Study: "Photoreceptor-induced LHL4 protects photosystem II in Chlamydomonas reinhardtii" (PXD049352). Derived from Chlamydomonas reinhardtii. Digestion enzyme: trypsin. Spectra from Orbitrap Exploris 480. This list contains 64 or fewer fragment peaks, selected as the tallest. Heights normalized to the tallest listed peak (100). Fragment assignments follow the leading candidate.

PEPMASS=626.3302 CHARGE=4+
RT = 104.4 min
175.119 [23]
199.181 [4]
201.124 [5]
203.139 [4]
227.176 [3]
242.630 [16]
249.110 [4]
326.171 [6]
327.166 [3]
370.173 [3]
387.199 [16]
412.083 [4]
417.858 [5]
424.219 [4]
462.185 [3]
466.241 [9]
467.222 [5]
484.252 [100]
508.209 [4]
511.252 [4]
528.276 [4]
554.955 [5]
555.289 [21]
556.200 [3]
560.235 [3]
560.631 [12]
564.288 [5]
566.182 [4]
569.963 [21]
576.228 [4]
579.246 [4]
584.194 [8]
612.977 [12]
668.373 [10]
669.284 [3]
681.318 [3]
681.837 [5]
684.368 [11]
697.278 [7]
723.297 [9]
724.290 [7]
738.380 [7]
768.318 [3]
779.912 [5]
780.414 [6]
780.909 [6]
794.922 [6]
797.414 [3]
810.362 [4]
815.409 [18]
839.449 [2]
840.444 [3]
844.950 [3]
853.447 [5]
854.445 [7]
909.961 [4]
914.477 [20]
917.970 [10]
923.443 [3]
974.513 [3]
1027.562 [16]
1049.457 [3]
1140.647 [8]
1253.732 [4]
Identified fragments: {"175.119": "y1", "387.199": "y3", "484.252": "y4", "242.630": "y4^2", "555.289": "y5", "668.373": "y6", "797.414": "y7", "681.837": "y12^2", "738.380": "y13^2", "794.922": "y14^2", "528.276": "b5", "684.368": "b7", "815.409": "b8", "914.477": "b9", "1027.562": "b10", "1140.647": "b11", "1253.732": "b12", "779.912": "b15^2", "853.447": "b16^2", "917.970": "b17^2", "974.513": "b18^2", "370.173": "y3-NH3", "466.241": "y4-H2O", "467.222": "y4-NH3", "511.252": "b5-NH3", "199.181": "LI-CO internal", "227.176": "LI internal", "780.414": "b15^2 M+1", "780.909": "b15^2 M+2"}
Putative peptide: KGDLNVGMVLILPEGFELAPPDR with a sodium ion in place of a proton (+21.982 Da) (unlocalised)
Confidence: probable, 90%
Not ruled out: none
Species: Chlamydomonas reinhardtii | Observed mass: 2501.292 Da